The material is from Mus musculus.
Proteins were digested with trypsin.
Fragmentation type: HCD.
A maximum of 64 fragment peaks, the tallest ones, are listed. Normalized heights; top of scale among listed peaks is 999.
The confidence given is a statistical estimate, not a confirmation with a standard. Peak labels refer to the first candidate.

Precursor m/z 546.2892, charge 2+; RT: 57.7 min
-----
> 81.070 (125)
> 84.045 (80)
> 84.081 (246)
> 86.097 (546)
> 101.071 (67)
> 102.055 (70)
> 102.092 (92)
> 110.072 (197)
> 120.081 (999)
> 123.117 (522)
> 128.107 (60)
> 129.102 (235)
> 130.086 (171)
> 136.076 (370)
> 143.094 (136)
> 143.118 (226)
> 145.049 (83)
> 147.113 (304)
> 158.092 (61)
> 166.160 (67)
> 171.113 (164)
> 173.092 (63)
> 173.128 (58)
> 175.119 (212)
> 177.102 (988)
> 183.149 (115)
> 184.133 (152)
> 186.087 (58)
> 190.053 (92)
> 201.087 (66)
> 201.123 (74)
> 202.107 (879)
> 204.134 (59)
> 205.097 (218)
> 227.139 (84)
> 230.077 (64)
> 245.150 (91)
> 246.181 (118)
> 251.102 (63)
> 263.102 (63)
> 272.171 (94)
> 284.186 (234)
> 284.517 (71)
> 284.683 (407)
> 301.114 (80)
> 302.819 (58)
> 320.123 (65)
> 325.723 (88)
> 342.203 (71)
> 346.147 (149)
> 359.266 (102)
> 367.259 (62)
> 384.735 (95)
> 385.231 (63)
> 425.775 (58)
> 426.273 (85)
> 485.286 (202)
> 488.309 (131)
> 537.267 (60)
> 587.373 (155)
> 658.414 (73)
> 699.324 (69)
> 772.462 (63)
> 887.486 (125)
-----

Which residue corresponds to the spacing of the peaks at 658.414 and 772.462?
The spacing comes out at 114.048. That corresponds to asparagine (N), residue mass 114.043.

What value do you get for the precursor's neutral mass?
A neutral mass of 1090.564 Da follows from (m/z − 1.00728) × 2.

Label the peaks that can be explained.
- immonium F, 120.081
- a2, 177.102
- immonium L/I, 86.097
- y1, 147.113
- immonium K-17, 84.081
- y1-18, 129.102
- b2, 205.097
- y1-17, 130.086
- y5, 587.373
- y4, 488.309
- y8, 887.486
- y2, 246.181
- y3, 359.266
- immonium E-18, 84.045
- int DNA, 301.114
- y6, 658.414
- int VEL, 342.203
- immonium E, 102.055
- b3, 320.123
- y7, 772.462

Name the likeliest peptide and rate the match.
1) GFDNAVELVK - near certain, 99%